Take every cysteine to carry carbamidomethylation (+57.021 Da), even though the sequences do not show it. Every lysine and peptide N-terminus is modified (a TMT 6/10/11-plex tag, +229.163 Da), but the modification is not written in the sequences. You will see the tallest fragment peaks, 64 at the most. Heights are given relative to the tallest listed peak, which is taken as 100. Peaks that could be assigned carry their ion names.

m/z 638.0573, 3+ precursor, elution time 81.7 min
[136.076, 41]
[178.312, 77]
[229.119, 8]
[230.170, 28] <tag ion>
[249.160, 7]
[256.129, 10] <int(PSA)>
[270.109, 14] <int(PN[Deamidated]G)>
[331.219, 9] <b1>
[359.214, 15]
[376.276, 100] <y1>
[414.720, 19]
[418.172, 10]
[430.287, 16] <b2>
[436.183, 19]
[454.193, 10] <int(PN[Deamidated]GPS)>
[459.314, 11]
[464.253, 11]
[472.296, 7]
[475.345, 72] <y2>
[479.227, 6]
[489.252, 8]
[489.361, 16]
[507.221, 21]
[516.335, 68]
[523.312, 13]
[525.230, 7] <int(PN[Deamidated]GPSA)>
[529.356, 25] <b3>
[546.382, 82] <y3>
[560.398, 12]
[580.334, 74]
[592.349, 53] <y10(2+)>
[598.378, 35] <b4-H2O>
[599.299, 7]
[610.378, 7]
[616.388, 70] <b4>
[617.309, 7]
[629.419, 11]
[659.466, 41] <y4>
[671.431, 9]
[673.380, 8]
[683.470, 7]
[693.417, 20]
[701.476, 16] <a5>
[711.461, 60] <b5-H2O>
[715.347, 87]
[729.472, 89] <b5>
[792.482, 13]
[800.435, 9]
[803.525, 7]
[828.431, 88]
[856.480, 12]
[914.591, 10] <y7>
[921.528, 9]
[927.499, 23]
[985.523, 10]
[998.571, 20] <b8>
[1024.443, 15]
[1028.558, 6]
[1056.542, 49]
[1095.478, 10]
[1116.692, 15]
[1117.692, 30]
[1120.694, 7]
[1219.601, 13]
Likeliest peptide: TVVSIPN[Deamidated]GPSALAVK, probability 0.95
Formula: C81[13C]8H152N18[15N]2O25; Order not fixed by the main ion series: P6-G8, P9-A11

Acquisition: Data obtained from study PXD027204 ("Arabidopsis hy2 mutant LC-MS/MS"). The sample originates from Arabidopsis thaliana. Protein digestion was performed with trypsin. Mass spectrometer: Orbitrap Fusion Lumos. Fragmentation method: HCD.